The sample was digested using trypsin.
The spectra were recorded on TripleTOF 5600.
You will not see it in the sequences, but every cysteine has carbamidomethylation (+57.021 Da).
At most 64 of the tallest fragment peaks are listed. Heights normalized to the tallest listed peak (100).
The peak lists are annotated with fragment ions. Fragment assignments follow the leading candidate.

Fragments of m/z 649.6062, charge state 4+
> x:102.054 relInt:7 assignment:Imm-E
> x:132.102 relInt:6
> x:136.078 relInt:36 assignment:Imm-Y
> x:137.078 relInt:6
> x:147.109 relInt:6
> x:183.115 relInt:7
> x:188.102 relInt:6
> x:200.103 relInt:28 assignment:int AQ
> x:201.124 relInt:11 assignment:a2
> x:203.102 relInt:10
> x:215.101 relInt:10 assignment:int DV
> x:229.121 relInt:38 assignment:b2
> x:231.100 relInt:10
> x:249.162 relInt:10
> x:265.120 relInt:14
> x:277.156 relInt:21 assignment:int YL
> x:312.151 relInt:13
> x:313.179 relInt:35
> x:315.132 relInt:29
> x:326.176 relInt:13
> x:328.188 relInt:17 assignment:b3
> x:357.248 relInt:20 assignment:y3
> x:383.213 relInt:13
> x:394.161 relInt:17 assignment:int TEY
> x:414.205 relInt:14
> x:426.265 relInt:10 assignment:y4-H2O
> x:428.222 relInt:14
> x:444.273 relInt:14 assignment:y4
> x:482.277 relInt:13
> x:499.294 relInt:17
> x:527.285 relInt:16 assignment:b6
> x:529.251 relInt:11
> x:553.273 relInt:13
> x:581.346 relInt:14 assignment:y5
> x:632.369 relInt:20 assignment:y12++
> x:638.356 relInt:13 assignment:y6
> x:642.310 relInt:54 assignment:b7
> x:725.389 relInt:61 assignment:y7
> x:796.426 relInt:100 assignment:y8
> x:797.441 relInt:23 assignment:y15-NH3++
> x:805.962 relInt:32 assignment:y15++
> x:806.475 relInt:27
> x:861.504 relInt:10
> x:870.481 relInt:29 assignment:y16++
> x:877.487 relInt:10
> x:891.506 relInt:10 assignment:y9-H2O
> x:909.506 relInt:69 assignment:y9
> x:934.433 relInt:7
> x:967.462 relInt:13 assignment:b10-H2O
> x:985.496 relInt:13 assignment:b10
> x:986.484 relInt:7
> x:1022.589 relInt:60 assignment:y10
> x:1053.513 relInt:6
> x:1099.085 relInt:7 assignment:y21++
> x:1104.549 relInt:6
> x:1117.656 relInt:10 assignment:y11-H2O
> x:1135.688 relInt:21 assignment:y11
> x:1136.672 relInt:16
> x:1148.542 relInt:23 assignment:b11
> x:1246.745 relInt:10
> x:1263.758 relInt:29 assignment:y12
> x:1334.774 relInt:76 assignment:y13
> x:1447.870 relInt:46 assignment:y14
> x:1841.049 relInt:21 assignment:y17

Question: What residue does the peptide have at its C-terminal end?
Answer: The residue is lysine (K).

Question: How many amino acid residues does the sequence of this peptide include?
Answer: Its length is 25 residues.

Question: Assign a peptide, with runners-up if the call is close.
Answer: LDVAGADLTEYLAQLLLASGHSPLK [very strong]

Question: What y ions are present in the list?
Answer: y3, y4, y5, y6, y7, y8, y9, y10, y11, y12, y13, y14, y15, y16, y17 and y21.